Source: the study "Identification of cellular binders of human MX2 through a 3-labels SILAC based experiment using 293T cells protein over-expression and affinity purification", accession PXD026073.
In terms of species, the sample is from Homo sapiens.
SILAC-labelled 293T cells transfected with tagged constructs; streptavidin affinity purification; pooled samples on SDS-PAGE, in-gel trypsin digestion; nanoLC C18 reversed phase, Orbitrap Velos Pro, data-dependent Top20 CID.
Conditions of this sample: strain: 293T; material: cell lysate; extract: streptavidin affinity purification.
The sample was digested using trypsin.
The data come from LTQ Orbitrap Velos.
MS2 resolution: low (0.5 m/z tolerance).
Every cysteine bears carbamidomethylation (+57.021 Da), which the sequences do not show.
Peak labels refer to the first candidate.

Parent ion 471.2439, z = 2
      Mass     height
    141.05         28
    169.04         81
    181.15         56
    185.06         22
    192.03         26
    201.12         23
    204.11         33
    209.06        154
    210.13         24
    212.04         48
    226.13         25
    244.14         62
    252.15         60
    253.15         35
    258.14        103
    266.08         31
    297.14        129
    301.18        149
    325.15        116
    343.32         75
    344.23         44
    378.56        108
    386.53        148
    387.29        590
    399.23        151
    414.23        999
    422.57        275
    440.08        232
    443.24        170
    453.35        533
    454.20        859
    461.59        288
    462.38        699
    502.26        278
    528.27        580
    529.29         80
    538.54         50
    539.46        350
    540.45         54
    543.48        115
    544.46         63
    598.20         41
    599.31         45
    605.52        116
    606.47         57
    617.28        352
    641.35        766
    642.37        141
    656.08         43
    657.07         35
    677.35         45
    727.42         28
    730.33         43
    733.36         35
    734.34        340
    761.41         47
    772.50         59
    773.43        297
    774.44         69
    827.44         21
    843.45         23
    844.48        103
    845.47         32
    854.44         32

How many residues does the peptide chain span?
Number of residues: 9.

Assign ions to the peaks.
414.23 y7++; 462.38 p-H2O++; 617.28 y5; 502.26 y4; 440.08 b5; 297.14 a4; 325.15 b4; 181.15 y1; 212.04 b3; 761.41 b8; 599.31 y5-H2O; 730.33 y6; 598.20 b7; 733.36 a8; 827.44 y7

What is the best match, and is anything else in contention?
1. GGPLDGTYR[+6.0201] | firm

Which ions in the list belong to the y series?
y1, y4, y5, y6 and y7.

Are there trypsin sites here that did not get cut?
None.